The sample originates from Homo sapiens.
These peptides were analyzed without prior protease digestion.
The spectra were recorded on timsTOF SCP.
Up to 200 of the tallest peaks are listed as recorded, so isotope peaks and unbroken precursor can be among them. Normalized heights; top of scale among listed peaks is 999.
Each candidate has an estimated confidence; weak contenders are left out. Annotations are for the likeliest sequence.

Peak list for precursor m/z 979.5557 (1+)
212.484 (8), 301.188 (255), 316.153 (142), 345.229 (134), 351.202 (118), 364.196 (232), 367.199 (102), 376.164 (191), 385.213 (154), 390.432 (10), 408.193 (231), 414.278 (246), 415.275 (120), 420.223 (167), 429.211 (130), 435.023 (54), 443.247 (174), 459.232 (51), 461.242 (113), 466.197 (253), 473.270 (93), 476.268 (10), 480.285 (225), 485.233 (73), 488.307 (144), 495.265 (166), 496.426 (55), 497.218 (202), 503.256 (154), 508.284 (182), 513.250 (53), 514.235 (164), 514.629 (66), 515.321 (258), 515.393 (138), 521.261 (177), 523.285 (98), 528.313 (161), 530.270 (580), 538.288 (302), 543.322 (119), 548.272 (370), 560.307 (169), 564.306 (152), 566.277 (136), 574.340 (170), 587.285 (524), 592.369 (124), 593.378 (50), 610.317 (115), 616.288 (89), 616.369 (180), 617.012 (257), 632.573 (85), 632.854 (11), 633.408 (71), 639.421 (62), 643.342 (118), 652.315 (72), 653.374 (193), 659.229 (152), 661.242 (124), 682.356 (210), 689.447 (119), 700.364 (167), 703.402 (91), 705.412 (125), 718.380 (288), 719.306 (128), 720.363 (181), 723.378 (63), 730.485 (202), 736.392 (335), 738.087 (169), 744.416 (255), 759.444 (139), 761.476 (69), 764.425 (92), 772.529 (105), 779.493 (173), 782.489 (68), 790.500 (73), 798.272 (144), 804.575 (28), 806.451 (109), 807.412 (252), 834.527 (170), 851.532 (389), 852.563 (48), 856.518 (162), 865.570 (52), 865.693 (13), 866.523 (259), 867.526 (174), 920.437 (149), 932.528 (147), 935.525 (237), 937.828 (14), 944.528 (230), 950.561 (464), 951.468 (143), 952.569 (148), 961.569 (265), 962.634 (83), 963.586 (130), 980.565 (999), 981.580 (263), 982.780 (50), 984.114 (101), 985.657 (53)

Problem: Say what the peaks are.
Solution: y3 +GPK (301.188), y4 +L (414.278), y5 +T (515.321), y6 +T (616.369), y7 +S (703.402), b7 (736.392), b5-H2O (548.272), b7-H2O (718.380), y4 isotope (415.275)

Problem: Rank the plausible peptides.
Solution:
* YLSTTLGPK (confident, 99%)

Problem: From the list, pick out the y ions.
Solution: y3, y4, y5, y6 and y7.